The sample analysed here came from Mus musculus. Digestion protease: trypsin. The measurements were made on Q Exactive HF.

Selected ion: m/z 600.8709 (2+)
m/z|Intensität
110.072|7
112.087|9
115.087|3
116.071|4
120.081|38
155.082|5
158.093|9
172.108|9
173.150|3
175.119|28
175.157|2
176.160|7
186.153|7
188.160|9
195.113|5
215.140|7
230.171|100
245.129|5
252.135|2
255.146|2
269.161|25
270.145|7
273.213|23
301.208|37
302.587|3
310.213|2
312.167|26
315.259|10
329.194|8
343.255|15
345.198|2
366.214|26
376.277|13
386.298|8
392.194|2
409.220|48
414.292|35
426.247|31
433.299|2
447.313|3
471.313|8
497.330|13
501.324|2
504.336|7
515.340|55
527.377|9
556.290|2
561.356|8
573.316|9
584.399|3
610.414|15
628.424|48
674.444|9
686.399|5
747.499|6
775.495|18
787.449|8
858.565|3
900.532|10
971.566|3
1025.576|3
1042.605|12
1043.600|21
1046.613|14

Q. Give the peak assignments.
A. 112.087 -> immonium R-NH3, 120.081 -> immonium F, 155.082 -> internal PG, 158.093 -> y1-NH3, 175.119 -> y1, 195.113 -> internal PP, 215.140 -> internal IT, 230.171 -> intact tag, 245.129 -> internal FP, 252.135 -> internal PPG, 273.213 -> a1, 301.208 -> b1, 312.167 -> y3-NH3, 329.194 -> y3, 386.298 -> a2, 409.220 -> y4-NH3, 414.292 -> b2, 426.247 -> y4, 497.330 -> b3-H2O, 515.340 -> b3, 556.290 -> y5-NH3, 573.316 -> y5, 610.414 -> b4-H2O, 628.424 -> b4, 686.399 -> y6, 747.499 -> a5, 775.495 -> b5, 787.449 -> y7, 900.532 -> y8

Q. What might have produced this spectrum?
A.
1) [+229.1629]-AITLFPPGR - secure

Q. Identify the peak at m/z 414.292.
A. The ion at m/z 414.292 is b2, corresponding to the first 2 residues (AI), charge 1+.